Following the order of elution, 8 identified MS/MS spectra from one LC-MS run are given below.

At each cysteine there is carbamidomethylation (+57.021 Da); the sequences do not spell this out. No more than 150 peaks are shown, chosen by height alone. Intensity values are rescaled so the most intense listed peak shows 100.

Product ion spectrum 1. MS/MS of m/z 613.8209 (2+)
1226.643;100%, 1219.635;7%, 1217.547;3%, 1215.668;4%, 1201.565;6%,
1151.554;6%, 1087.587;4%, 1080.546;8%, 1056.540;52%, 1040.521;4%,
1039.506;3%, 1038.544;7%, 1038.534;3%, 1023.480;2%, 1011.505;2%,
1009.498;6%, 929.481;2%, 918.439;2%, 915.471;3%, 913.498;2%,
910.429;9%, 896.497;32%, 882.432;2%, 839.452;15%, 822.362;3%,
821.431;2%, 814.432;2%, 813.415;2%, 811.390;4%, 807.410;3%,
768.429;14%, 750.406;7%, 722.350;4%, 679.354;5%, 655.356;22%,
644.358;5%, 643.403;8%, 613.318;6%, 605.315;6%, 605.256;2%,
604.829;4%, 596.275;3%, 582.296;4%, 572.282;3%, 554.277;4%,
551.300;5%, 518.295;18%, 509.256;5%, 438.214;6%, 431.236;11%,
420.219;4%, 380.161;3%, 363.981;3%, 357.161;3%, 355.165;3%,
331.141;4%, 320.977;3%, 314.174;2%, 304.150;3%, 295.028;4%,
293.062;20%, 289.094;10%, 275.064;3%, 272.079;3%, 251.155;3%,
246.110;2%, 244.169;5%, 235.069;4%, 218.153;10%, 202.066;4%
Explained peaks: 218.153 (y2), 331.141 (b3), 438.214 (internal-HSNV), 518.295 (y5), 554.277 (b6-H2O), 572.282 (b6), 605.315 (precursor-NH3²⁺), 655.356 (y6), 768.429 (y7), 882.432 (a9), 896.497 (y9), 910.429 (b9), 1009.498 (b10), 1038.534 (y10-H2O), 1039.506 (y10-NH3), 1056.540 (y10), 1080.546 (b11), 1226.643 (precursor)
Peptide call: GLCGAIHSNVAK (99%)
PTMs: only the fixed ones
Calculated mass: 1225.6237 Da
Observed mass: 1225.627 Da

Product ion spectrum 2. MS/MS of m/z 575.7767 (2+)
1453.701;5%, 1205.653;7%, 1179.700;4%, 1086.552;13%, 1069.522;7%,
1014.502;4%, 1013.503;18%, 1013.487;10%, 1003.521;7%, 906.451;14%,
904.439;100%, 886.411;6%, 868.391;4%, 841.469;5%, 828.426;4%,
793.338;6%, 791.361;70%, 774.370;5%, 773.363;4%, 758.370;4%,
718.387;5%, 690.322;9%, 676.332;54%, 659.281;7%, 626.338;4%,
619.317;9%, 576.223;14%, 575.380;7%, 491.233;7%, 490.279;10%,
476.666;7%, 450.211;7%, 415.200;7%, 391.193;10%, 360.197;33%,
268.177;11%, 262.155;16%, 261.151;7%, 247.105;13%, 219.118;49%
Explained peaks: 219.118 (a2), 262.155 (y2), 360.197 (b3), 391.193 (y3), 619.317 (y5), 676.332 (y6), 773.363 (y7-H2O), 791.361 (y7), 886.411 (y8-H2O), 904.439 (y8), 1003.521 (y9)
Peptide call: M(+15.99)VLDGEVESR (99%)
PTMs: oxidation on M1
Calculated mass: 1149.5336 Da
Observed mass: 1149.539 Da

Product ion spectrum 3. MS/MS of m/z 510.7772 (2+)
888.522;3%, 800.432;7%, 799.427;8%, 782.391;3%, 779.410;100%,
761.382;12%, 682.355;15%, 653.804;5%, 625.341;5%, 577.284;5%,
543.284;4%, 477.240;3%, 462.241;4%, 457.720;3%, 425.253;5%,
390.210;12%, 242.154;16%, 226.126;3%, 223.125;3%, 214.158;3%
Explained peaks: 214.158 (a2), 242.154 (b2), 390.210 (y7²⁺), 625.341 (y5), 682.355 (y6), 761.382 (y7-H2O), 779.410 (y7)
Peptide call: LQPGLSSYR (90%)
PTMs: none
Calculated mass: 1019.5400 Da
Observed mass: 1019.540 Da

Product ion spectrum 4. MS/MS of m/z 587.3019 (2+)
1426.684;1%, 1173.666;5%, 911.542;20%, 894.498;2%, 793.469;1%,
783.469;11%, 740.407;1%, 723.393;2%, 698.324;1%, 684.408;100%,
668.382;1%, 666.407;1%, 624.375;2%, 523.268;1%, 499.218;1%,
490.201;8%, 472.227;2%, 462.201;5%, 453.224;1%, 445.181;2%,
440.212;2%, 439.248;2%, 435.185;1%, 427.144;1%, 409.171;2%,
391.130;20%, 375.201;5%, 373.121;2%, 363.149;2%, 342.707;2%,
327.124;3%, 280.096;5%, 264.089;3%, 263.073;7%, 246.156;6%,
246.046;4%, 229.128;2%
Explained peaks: 229.128 (y2-NH3), 246.156 (y2), 263.073 (b2), 342.707 (y6²⁺), 373.121 (b3-H2O), 375.201 (y3), 391.130 (b3), 462.201 (a4), 472.227 (internal-M(+15.99)QVP), 490.201 (b4), 666.407 (y6-H2O), 684.408 (y6), 783.469 (y7), 894.498 (y8-NH3), 911.542 (y8)
Peptide call: DM(+15.99)QVPVLEAR (99%)
PTMs: oxidation on M2
Calculated mass: 1172.5860 Da
Observed mass: 1172.589 Da

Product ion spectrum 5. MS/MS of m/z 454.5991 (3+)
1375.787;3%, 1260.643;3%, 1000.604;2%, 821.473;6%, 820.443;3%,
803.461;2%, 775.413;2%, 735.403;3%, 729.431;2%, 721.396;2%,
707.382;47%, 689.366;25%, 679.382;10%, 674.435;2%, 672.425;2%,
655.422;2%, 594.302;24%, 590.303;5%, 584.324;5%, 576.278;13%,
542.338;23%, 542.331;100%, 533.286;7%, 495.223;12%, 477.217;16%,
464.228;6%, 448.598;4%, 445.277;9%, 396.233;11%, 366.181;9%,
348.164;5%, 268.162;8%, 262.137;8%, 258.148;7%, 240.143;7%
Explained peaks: 258.148 (y2-NH3), 348.164 (b3-H2O), 366.181 (b3), 445.277 (y4), 448.598 (precursor-H2O³⁺), 477.217 (b4-H2O), 495.223 (b4), 542.331 (y5), 576.278 (b5-H2O), 594.302 (b5), 655.422 (y6), 679.382 (a6), 689.366 (b6-H2O), 707.382 (b6), 820.443 (b7)
Peptide call: EVHEVLLPGLQK (90%)
PTMs: none
Calculated mass: 1360.7715 Da
Observed mass: 1360.775 Da

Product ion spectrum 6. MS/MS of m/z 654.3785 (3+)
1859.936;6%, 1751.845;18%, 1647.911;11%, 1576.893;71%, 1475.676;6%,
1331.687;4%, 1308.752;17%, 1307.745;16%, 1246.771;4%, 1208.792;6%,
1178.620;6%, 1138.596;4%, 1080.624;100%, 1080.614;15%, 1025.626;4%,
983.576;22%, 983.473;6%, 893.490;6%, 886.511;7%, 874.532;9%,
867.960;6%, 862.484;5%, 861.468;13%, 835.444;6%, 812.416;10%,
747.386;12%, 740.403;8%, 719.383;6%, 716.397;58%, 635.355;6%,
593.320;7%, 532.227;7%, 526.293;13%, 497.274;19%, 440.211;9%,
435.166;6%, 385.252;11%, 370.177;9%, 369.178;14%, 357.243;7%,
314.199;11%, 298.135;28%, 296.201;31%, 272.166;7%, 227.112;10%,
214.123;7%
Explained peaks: 296.201 (b3-H2O), 369.178 (internal-APEA), 385.252 (b4), 497.274 (internal-PEAAK), 593.320 (b6-H2O), 716.397 (y8), 740.403 (y16²⁺), 886.511 (y10), 983.576 (y11), 1080.614 (y12), 1576.893 (y17), 1647.911 (y18)
Peptide call: LTVAPEAAKPPGIPGASSAVK (90%)
PTMs: none
Calculated mass: 1960.0993 Da
Protein: Serine/threonine-protein kinase PLK (plk1.L, A0A974C1H5)
Observed mass: 1960.114 Da

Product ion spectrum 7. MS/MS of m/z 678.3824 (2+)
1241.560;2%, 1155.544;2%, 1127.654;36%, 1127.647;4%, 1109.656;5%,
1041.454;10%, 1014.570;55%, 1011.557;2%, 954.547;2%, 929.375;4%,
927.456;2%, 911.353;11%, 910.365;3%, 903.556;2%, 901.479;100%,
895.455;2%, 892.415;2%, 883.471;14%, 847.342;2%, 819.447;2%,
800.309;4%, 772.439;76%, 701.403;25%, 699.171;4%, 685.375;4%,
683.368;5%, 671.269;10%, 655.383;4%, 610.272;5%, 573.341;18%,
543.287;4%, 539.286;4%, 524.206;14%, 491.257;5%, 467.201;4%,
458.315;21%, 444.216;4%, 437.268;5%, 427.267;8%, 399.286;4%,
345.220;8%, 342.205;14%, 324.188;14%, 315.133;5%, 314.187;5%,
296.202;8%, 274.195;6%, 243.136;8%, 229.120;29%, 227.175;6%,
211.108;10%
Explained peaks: 211.108 (b2-H2O), 229.120 (b2), 243.136 (internal-LE), 274.195 (y2), 315.133 (internal-AQD), 324.188 (b3-H2O), 342.205 (b3), 458.315 (y4), 573.341 (y5), 655.383 (b6), 701.403 (y6), 772.439 (y7), 883.471 (y8-H2O), 901.479 (y8), 1011.557 (b9), 1014.570 (y9), 1109.656 (y10-H2O), 1127.647 (y10)
Peptide call: EVLLEAQDLAVR (99%)
PTMs: none
Calculated mass: 1354.7456 Da
Protein: Large ribosomal subunit protein uL22m (mrpl22.L, A0A8J1MJS6)
Observed mass: 1354.750 Da

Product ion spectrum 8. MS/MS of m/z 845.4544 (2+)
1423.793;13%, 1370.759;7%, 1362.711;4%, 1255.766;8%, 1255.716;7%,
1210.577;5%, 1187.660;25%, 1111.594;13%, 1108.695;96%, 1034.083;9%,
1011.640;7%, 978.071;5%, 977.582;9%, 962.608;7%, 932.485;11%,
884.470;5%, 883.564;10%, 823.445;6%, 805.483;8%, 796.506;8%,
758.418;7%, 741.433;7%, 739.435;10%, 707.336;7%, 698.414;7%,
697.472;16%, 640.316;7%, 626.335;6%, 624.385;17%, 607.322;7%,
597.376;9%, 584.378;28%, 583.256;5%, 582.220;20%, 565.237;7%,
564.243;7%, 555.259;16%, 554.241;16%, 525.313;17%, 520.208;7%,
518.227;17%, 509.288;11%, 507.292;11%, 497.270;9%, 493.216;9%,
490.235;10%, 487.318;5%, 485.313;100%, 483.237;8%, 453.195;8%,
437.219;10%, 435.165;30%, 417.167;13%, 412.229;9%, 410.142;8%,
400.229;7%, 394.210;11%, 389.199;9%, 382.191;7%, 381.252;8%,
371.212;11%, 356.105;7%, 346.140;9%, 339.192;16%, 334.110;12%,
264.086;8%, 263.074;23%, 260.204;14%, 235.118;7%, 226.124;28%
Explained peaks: 334.110 (internal-AM(+15.99)D), 410.142 (internal-M(+15.99)DF), 485.313 (y4), 518.227 (b5-CH4SO), 582.220 (b5), 584.378 (y5), 697.472 (y6), 883.564 (y8), 1011.640 (y10), 1108.695 (y11), 1255.766 (y12), 1370.759 (y13)
Peptide call: TAM(+15.99)DFPGASVIVPQIK (90%)
PTMs: oxidation on M3
Calculated mass: 1688.8807 Da
Protein: Aminomethyltransferase (amt.L, Q0IH11)
Observed mass: 1688.894 Da

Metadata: The sample was obtained from Xenopus laevis. Sample conditions: material: chromatin immunoprecipitate from sperm nuclei replicated in egg extract; extract: formaldehyde cross-linked chromatin immunoprecipitation, in-gel tryptic digest. The enzyme used for digestion was trypsin. Analysis was carried out on TripleTOF 4600.